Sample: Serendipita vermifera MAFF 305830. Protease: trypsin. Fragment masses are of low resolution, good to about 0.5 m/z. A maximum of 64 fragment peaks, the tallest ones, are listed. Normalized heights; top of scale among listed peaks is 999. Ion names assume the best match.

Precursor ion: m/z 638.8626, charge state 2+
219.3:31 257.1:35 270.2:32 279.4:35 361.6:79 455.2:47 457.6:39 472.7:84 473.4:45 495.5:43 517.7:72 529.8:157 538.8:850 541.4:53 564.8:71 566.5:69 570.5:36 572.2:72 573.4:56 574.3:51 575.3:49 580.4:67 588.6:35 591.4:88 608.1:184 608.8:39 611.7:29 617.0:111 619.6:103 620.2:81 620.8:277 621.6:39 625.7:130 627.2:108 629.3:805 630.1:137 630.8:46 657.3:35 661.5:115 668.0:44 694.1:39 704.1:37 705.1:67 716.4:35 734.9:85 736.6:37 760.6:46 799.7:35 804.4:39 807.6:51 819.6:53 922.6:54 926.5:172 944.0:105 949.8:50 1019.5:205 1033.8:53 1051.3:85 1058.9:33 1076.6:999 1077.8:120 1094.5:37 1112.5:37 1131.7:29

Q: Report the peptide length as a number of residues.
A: Residues: 12.

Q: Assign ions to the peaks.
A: y7 (807.6) | y8 (922.6) | y9 (1019.5) | y10 (1076.6) | y10++ (538.8) | b6 (541.4) | y10-H2O++ (529.8) | b11-H2O (1112.5)

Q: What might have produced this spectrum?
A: TVGPDAYIVTIK
P(correct): 0.99

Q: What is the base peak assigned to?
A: mz=1076.6; ion=y10; description=the last 10 residues (GPDAYIVTIK), charge 1+